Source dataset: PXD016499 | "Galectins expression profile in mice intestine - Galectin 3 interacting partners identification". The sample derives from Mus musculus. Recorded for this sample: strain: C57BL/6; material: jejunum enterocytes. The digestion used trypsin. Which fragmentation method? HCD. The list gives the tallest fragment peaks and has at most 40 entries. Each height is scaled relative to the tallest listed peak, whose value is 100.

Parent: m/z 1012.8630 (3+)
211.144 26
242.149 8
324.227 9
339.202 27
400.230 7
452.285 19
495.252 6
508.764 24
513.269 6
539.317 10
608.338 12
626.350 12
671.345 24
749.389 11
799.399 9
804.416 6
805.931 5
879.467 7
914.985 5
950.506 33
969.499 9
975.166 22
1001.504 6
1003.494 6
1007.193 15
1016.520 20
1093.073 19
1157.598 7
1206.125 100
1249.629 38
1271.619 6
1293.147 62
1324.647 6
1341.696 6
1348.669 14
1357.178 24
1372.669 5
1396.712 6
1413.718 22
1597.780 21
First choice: LPLQSSPEGLDAAFIGVPLDTGTSNRPGAR
P(correct): 99%
Other possibilities: none found
PTMs: none
Molecular formula: C132H214N38O44
Theoretical neutral mass: 3035.5676 Da
Error: -0.1 ppm
Share of listed intensity explained: 88%
Cleavages seen: 16 of 29
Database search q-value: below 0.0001
Protein: Guanidino acid hydrolase, mitochondrial (Agmat, A2AS89)
Organism: Mus musculus
Observed mass: 3035.567 Da
Peak identities: y4 400.23, y10 1016.52, y10^2+ 508.76, y13 1341.70, y13^2+ 671.35, y15^2+ 749.39, y16^2+ 805.93, y17^2+ 879.47, y18^2+ 914.99, y19^2+ 950.51, y22^2+ 1093.07, y23^2+ 1157.60, y24^2+ 1206.13, y25^2+ 1249.63, y26^2+ 1293.15, y27^2+ 1357.18, y28^2+ 1413.72, y29^3+ 975.17, b2 211.14, b3 324.23, b4 452.29, b5 539.32, b6 626.35, y13-17 1324.65, y27-17^2+ 1348.67, b6-18 608.34, p-17^3+ 1007.19, internal LQ 242.15, internal PLQ 339.20, internal PLQSS 513.27